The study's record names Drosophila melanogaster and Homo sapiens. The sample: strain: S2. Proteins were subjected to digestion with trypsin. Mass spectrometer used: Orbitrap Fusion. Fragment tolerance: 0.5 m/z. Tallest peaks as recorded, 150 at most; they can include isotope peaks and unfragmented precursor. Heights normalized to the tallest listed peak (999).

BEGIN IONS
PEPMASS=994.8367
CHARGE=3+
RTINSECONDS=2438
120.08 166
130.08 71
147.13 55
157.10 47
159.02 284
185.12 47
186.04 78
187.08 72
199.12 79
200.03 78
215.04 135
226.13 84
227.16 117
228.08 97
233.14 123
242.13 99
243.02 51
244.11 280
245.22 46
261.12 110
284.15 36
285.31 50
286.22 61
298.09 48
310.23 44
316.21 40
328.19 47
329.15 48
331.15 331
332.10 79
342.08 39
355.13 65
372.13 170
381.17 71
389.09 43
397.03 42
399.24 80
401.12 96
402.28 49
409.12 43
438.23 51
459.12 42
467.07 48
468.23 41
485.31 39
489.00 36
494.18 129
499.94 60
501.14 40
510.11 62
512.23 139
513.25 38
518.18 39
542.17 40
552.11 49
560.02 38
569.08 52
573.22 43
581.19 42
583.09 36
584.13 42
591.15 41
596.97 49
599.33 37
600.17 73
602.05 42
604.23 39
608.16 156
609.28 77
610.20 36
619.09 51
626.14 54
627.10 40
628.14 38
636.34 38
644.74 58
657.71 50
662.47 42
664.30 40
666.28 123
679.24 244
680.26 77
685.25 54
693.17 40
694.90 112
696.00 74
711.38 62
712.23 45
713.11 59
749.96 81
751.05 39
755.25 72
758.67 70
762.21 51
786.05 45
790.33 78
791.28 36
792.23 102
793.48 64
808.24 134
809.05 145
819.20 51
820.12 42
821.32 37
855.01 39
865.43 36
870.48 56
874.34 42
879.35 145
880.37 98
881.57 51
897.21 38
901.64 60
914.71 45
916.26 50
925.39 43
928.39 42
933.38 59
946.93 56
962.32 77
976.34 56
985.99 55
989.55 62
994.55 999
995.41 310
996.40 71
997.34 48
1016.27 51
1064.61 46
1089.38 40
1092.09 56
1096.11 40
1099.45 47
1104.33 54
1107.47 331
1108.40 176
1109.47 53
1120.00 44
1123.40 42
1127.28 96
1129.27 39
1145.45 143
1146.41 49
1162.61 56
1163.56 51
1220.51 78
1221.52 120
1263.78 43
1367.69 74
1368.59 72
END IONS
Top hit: LLTALNEC[Carbamidomethyl]TEWGQVFILDSLANYSPK
Certainty: 0.99
Modified residues: carbamidomethylation on C8 | Elemental formula: C135H208N32O42S | Theoretical neutral mass: 2981.4845 Da | Precursor error: +1.3 ppm | Matched intensity: 33% | From protein: AP complex subunit beta (AP-1-2beta, Q24253) | Location: 208-233 | Protein's organism: Drosophila melanogaster
Labelled peaks: 120.08 Imm-F | 159.02 Imm-W | 199.12 a2 | 227.16 b2 | 244.11 y2 | 328.19 b3 | 331.15 y3 | 381.17 b4-H2O | 399.24 b4 | 494.18 y4 | 512.23 b5 | 513.25 b5 isotope | 591.15 y5-NH3 | 608.16 y5 | 679.24 y6 | 680.26 y6 isotope | 694.90 b12^2+ | 755.25 b7 | 792.23 y7 | 808.24 b14^2+ | 879.35 y8 | 880.37 y8 isotope | 976.34 y9-H2O | 1096.11 b19^2+ | 1107.47 y10 | 1108.40 y10 isotope | 1145.45 b10 | 1146.41 b10 isotope | 1220.51 y11 | 1367.69 y12 | 1368.59 y12 isotope